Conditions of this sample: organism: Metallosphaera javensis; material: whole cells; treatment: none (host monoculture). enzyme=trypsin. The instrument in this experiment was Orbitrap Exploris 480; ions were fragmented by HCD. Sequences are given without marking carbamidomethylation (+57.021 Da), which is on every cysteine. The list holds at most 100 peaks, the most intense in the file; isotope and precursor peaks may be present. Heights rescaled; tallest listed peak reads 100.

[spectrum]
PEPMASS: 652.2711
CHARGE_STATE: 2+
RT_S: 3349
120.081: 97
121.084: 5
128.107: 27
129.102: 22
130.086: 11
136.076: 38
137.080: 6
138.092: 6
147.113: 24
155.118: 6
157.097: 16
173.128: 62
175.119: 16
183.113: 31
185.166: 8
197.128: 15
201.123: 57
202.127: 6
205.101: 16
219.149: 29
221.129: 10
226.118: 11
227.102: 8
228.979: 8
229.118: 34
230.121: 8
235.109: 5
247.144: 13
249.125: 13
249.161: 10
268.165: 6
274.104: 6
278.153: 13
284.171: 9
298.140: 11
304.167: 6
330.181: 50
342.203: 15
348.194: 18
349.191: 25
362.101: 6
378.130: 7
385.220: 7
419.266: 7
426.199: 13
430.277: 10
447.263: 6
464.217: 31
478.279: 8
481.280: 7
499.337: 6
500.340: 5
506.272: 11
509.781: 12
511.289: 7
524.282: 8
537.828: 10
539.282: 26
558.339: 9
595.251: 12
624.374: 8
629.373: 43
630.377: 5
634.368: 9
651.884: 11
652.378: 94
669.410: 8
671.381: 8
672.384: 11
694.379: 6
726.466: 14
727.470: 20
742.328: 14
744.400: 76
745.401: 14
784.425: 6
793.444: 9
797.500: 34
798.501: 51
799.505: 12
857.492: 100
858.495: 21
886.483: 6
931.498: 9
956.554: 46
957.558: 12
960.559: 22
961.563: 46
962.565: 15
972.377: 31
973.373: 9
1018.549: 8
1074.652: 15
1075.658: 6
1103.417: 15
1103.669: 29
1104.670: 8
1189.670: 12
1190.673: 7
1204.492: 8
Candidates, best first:
1. VTMDDFMN(deam)AMK (99%)
Mods: deamidation on N8; Monoisotopic mass: 1302.5294 Da; Backbone bonds with an ion: 8 of 10; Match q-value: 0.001; Measured neutral mass: 1302.528 Da
Peak assignments:
m/z 147.11: y1+
m/z 278.15: y2+
m/z 349.19: y3+
m/z 464.22: y4+
m/z 595.25: y5+
m/z 742.33: y6+
m/z 972.38: y8+
m/z 1103.42: y9+
m/z 201.12: b2+
m/z 129.10: y1-H2O+
m/z 130.09: y1-NH3+
m/z 183.11: b2-H2O+
m/z 173.13: a2+
m/z 304.17: a3+
m/z 362.10: int MDD
m/z 378.13: int DDF
m/z 120.08: immonium F
m/z 121.08: immonium F M+1
m/z 202.13: b2+ M+1
m/z 973.37: y8+ M+1